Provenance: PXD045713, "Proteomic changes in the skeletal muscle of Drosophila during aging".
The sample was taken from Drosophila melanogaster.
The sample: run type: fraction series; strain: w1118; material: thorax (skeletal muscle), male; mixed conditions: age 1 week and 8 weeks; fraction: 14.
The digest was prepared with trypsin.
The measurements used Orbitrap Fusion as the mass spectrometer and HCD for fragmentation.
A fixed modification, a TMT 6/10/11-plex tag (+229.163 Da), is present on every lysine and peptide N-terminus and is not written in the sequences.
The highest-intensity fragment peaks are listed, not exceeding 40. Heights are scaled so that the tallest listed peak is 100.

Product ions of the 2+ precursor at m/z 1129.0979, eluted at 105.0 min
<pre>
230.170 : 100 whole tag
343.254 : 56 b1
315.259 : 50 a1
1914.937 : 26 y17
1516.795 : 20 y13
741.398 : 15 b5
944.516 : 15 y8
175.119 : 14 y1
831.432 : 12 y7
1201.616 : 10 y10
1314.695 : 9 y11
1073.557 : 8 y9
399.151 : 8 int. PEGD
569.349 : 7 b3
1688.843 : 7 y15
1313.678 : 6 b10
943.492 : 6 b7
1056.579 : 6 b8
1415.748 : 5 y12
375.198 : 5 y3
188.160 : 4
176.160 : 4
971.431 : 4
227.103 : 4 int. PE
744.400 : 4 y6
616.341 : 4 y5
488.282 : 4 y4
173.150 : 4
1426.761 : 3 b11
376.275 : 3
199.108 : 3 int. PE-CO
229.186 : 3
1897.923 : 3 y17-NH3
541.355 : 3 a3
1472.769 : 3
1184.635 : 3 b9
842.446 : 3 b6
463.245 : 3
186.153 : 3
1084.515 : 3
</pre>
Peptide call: LPEGDTTLQEISQQLAER (high)
Modifications: only the fixed ones | Error: +0.5 ppm | Share of listed intensity explained: 92% | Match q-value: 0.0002 | Protein: GM14286p (Pdp, Q9W3Q1) | Location: 377-394